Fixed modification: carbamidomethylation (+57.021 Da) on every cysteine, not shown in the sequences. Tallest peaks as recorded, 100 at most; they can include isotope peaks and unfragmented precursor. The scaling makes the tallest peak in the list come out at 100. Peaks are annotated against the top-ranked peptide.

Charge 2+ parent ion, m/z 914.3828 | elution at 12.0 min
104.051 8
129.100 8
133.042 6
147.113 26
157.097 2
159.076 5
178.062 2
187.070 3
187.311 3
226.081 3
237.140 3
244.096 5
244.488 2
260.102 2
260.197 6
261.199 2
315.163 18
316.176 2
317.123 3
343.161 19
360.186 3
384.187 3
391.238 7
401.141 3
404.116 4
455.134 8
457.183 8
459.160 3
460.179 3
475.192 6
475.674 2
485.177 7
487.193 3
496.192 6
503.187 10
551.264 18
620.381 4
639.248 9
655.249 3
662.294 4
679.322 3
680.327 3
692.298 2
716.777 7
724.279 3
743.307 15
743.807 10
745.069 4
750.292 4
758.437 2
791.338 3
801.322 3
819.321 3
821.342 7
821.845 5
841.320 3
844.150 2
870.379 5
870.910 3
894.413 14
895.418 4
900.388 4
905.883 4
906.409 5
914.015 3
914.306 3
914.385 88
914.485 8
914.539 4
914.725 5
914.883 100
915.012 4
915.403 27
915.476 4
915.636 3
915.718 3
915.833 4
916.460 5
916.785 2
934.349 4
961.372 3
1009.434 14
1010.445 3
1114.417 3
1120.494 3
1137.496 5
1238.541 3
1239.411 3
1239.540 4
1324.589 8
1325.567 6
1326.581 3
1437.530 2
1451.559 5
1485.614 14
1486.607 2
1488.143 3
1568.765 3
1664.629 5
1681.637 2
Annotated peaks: y1 +K 147.113, y2 +L 260.197, y3 +M 391.238, y4 +C 551.264, y5 +Q 679.322, y7 +SQ 894.413, y8 +N[Deamidated] 1009.434, y9 +Q 1137.496, y10 +T 1238.541, y11 +S 1325.567, y12 +C 1485.614, y12++ 743.307, y14++ +GV 821.342, b2 +GE 187.070, b3 +G 244.096, b4 +V 343.161, b5 +C 503.187, b8 +STQ 819.321, b9 +N[Deamidated] 934.349, b13 1437.530, b15 +ML 1681.637, y1-H2O 129.100, y5-NH3 662.294, y9-NH3 1120.494, b3-H2O 226.081, b5-H2O 485.177, b8-H2O 801.322, b15-NH3 1664.629, a2 159.076, a4 315.163, a5 475.192, parent-NH3++ 905.883, parent++ 914.385, internal GV 157.097, internal VC 260.102, internal GVC 317.123, immonium M 104.051, immonium C(cam) 133.042, y2 13C 261.199, y5 13C 680.327, y12++ 13C 743.807, y14++ 13C 821.845, y7 13C 895.418, y8 13C 1010.445, y10 13C 1239.540, y11 13C 1326.581, y12 13C 1486.607
Leading candidate: GEGVCSTQN[Deamidated]SQQCMLK, 99%
Modified residues: deamidation on N9
Elemental formula: C70H118N22O29S3
Precursor error: -4.7 ppm
Matched intensity: 55%
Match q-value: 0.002
Protein match: Acrosomal vesicle protein 1 (ACRV1, A0A3Q2I040)
Position in protein: 133-148
Protein's organism: Equus caballus

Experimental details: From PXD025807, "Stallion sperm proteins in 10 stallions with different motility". Taxon: Equus caballus. Experimental condition: material: spermatozoa; method: reversed-phase UHPLC, positive ESI, Q-TOF, auto MS/MS, label-free. Protease used: trypsin. Peptide fragmentation: CID.